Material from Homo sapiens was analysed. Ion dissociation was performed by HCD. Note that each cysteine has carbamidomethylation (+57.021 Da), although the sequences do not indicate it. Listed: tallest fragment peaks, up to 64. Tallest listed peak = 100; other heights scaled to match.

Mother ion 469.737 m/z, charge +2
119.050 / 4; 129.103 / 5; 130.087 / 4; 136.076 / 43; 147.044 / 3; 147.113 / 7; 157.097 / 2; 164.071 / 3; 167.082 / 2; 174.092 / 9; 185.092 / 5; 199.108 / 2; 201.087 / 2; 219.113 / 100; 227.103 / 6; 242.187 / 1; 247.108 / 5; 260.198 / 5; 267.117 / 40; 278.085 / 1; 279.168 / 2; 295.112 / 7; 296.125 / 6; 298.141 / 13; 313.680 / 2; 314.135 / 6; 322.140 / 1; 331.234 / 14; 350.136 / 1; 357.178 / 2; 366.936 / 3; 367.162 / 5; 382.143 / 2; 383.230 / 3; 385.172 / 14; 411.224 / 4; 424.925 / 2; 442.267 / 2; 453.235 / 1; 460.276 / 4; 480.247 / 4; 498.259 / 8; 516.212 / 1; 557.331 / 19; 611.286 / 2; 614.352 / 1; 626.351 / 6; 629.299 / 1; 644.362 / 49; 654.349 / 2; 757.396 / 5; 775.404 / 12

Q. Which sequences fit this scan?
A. YMSPEALK
Confidence: high, 99%

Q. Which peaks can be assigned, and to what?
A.
- y1-H2O+, 129.103
- y1-NH3+, 130.087
- Imm-Y, 136.076
- y1+, 147.113
- int SP-CO, 157.097
- int SP-H2O, 167.082
- int SP, 185.092
- int PE-CO, 199.108
- int EA, 201.087
- int PE, 227.103
- y2-H2O+, 242.187
- y2+, 260.198
- a2+, 267.117
- y5++, 279.168
- b2+, 295.112
- int SPE-H2O, 296.125
- int PEA, 298.141
- y6-H2O++, 313.680
- int SPE, 314.135
- y3+, 331.234
- b3+, 382.143
- int SPEA, 385.172
- int PEAL, 411.224
- y4-H2O+, 442.267
- y4+, 460.276
- y5+, 557.331
- y6-H2O+, 626.351
- y6+, 644.362
- y7-H2O+, 757.396
- y7+, 775.404